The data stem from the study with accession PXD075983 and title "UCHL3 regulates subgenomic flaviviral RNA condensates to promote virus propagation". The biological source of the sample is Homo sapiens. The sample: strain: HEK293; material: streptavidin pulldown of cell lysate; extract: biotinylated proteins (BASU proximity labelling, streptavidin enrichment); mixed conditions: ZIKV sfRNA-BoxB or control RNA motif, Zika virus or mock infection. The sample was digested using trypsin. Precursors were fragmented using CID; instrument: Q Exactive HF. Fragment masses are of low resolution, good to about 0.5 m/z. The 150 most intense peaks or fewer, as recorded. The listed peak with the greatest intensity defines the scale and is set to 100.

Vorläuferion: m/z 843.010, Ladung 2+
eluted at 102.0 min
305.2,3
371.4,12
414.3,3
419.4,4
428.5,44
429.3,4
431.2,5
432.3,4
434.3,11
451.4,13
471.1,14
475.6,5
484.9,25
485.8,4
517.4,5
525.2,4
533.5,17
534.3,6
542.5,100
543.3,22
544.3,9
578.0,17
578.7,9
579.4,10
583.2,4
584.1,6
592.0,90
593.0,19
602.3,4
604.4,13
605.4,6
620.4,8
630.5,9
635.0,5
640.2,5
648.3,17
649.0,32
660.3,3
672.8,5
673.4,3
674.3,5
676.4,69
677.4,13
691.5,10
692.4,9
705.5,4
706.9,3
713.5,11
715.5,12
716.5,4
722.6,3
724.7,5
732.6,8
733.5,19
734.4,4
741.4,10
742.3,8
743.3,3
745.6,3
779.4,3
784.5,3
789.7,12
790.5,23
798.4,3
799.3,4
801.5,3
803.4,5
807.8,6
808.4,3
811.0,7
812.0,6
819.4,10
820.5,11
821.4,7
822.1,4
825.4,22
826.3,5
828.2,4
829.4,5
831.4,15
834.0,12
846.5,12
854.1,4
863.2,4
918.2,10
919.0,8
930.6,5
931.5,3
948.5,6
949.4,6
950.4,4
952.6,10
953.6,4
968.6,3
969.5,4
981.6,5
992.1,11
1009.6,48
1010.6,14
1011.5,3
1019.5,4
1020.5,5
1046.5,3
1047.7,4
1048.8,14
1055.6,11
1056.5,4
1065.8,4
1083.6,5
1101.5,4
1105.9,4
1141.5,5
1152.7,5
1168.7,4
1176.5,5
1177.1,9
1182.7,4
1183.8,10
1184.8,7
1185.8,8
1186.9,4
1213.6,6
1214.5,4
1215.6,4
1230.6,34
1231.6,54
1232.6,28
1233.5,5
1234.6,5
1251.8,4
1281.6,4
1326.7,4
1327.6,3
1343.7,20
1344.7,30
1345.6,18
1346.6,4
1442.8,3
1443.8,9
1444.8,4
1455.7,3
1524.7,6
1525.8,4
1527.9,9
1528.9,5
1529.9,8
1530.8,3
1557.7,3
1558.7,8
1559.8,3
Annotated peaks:
| m/z | ion |
|---|---|
| 451.4 | y1 +K[TMTpro] |
| 579.4 | y3 +GA |
| 676.4 | y4 +P |
| 952.6 | y6 +LY |
| 1065.8 | y7 +I |
| 1152.7 | y8 +S |
| 1251.8 | y9 +V |
| 434.3 | b1 +[TMTpro]-E |
| 620.4 | b3 +VS |
| 733.5 | b4 +I |
| 846.5 | b5 +L |
| 1009.6 | b6 +Y |
| 602.3 | b3-H2O |
| 715.5 | b4-H2O |
| 705.5 | a4 |
| 533.5 | b2 or y7²⁺ |
| 834.0 | precursor-H2O²⁺ |
| 677.4 | y4 13C |
| 716.5 | b4-H2O 13C |
| 734.4 | b4 13C |
| 953.6 | y6 13C |
| 1010.6 | b6 13C |
Sequences that fit:
1. [TMTpro]-EVSILYPGAK[TMTpro] | 0.99
Elemental formula: C66[13C]14H131N13[15N]4O21 | Matched intensity: 20% | Cleavages seen: 8 of 9 | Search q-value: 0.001 | Source protein: MORC family CW-type zinc finger protein 4 (MORC4, Q8TE76) | Location: 641-650 | Species: Homo sapiens | Order not shown by the fragments: G8-A9